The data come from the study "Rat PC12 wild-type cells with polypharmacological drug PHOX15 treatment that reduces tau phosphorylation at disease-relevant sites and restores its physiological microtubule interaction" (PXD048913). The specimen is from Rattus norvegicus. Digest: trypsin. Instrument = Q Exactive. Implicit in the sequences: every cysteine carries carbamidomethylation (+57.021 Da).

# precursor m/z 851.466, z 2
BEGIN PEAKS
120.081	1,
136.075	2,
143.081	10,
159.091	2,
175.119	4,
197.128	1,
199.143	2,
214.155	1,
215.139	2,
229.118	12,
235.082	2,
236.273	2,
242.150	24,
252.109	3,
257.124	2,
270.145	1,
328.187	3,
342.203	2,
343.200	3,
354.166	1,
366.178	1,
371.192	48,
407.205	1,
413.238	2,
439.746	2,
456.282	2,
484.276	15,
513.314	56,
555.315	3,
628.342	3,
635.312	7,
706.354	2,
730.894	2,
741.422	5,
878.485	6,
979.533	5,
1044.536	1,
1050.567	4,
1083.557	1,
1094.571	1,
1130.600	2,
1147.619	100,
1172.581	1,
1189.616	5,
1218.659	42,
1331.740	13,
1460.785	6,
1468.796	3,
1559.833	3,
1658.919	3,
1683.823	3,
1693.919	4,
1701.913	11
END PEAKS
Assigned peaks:
* 175.119 = y1+ +R
* 513.314 = y4+ +PQL
* 628.342 = y5+ +D
* 741.422 = y6+ +L
* 878.485 = y7+ +H
* 439.746 = y7++
* 979.533 = y8+ +T
* 1050.567 = y9+ +A
* 1147.619 = y10+ +P
* 1218.659 = y11+ +A
* 1331.740 = y12+ +I
* 1460.785 = y13+ +E
* 730.894 = y13++
* 143.081 = b1+ +[+43.0058]-V
* 242.150 = b2+ +V
* 371.192 = b3+ +E
* 484.276 = b4+ +I
* 555.315 = b5+ +A
* 1189.616 = b11+
* 1130.600 = y10-NH3+
* 214.155 = a2+
* 343.200 = a3+
* 456.282 = a4+
* 229.118 = int VE
* 270.145 = int PAT
* 342.203 = int VEI
* 366.178 = int HLD
* 407.205 = int PATH
* 413.238 = int VEIA
* 635.312 = int PATHLD
Candidate sequences: {"[+43.0058]-VVEIAPATHLDPQLR": "fairly confident, 85%"}
Modifications: carbamylation on the N-terminus; Theoretical neutral mass: 1700.9210 Da; Share of listed intensity explained: 87%; Cleavages seen: 12 of 14; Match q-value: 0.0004; Protein: Pyruvate carboxylase, mitochondrial (Pc, P52873); Position in protein: 274-288; Species: Rattus norvegicus; Precursor neutral mass: 1700.917 Da